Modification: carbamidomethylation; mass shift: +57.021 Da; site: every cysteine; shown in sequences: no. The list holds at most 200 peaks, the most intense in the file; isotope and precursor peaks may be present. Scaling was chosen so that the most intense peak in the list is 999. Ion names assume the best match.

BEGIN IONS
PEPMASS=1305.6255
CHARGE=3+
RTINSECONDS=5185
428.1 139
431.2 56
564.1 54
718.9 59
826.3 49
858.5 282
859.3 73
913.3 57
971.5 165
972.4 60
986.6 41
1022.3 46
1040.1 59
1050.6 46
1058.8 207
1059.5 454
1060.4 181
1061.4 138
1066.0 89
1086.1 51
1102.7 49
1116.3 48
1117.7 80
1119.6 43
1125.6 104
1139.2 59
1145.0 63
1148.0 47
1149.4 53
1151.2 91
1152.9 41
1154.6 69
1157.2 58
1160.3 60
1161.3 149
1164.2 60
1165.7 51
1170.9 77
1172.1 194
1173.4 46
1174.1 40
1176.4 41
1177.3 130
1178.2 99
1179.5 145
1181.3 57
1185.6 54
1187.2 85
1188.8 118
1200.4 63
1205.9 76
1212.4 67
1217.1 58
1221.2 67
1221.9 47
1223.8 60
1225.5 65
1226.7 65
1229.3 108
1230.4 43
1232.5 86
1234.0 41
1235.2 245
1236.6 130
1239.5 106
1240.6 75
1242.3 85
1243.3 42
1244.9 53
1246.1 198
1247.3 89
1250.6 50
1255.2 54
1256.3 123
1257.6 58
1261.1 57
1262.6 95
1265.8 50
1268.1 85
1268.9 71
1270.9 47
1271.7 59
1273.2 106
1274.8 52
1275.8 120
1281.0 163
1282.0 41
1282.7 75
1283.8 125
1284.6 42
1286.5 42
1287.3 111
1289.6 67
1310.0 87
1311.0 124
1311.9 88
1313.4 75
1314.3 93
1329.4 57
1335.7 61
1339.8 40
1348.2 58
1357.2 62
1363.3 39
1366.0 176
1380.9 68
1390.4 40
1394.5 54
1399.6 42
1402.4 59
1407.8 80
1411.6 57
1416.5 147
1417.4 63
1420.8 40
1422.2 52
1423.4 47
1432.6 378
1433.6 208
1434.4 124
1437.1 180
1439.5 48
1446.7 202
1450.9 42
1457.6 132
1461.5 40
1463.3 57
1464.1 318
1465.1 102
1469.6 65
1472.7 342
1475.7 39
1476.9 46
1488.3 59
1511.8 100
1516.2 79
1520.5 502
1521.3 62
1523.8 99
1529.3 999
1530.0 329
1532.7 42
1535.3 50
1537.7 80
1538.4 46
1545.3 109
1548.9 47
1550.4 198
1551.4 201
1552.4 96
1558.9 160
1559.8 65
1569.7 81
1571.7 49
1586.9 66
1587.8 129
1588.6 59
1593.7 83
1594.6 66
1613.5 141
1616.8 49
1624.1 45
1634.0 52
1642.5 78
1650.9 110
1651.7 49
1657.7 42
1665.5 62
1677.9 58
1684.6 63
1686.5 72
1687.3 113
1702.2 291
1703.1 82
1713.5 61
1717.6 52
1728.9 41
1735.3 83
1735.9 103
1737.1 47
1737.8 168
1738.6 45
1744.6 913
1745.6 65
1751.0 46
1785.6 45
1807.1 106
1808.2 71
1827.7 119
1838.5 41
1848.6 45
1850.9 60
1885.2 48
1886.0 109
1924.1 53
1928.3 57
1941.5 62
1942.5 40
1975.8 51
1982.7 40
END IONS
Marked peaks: y4+ 428.1, y8+ 858.5, y9+ +L 971.5, y11+ +TI 1185.6, y13+ +FN 1446.7, y14+ +F 1593.7, y19++ 1066.0, y28++ 1558.9, y29+++ +G 1058.8, y31++ +TQ 1702.2, y32++ +A 1737.8, b24++ 1235.2, b26++ +FN 1366.0, b27++ +T 1416.5, b28++ +I 1472.7, b29++ +L 1529.3, b31++ +PA 1613.5, b33++ +FD 1744.6, b33-H2O++ 1735.3, b28-H2O++ or b28-NH3++ 1464.1, b29-H2O++ or b29-NH3++ 1520.5, y8+ iso1 859.3, y9+ iso1 972.4, y14+ iso1 1594.6
Possible peptides:
1) GGQAQATQGYLEDEHAGAHAEEAFFNTILPAFDPALK (90%)
Mods: none | Formula: C175H256N46O57 | Monoisotopic mass: 3913.8547 Da | Backbone bonds with an ion: 13 of 36 | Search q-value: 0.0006 | Precursor neutral mass: 3913.855 Da | Order taken from the database: G1-Q5, T7-Q8, Y10-A18, H19-A23, F25-N26, P30-A31, F32-D33, P34-K37

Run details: Proteolysis: trypsin. Fragmentation technique: CID. MS2 resolution: low (0.5 m/z tolerance).